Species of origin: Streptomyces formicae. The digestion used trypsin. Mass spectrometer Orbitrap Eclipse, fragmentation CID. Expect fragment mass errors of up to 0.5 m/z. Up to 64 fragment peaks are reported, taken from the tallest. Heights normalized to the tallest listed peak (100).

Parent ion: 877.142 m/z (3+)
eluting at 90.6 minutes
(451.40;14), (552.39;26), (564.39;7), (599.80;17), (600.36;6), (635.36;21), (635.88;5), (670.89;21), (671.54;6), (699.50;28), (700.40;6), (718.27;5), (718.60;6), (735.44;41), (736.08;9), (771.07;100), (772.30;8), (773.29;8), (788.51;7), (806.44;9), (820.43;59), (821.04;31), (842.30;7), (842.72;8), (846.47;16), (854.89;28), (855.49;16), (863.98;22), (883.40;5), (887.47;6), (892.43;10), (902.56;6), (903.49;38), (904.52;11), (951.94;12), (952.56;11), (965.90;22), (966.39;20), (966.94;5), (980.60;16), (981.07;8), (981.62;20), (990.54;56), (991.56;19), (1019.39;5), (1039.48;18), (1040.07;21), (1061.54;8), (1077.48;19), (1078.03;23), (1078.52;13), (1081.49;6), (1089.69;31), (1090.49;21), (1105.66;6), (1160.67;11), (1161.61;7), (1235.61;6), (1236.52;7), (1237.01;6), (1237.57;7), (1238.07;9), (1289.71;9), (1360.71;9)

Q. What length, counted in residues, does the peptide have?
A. 20 residues in total.

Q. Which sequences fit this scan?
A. (+304.21)-DGLVVGTDHAAEAVSGFFTK(+304.21), 99%

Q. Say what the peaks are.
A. 451.40 (y(1)) | 552.39 (y(2)) | 699.50 (y(3)) | 846.47 (y(4)) | 903.49 (y(5)) | 990.54 (y(6)) | 1089.69 (y(7)) | 1160.67 (y(8)) | 1289.71 (y(9)) | 1360.71 (y(10)) | 842.72 (y(13)++) | 1077.48 (y(18)++) | 1105.66 (y(19)++) | 788.51 (b(5)) | 1061.54 (b(8)) | 599.80 (b(9)++) | 635.36 (b(10)++) | 670.89 (b(11)++) | 735.44 (b(12)++) | 771.07 (b(13)++) | 820.43 (b(14)++) | 863.98 (b(15)++) | 892.43 (b(16)++) | 965.90 (b(17)++) | 1039.48 (b(18)++) | 700.40 (y(3) isotope) | 904.52 (y(5) isotope) | 991.56 (y(6) isotope) | 1161.61 (y(8) isotope)

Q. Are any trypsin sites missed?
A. No missed sites.

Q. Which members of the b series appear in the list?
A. b5, b8, b9, b10, b11, b12, b13, b14, b15, b16, b17 and b18.

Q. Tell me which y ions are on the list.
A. y1, y2, y3, y4, y5, y6, y7, y8, y9, y10, y13, y18 and y19.

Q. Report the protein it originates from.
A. NH(3)-dependent NAD(+) synthetase (nadE, A0A291QJS4), residues 162 to 181.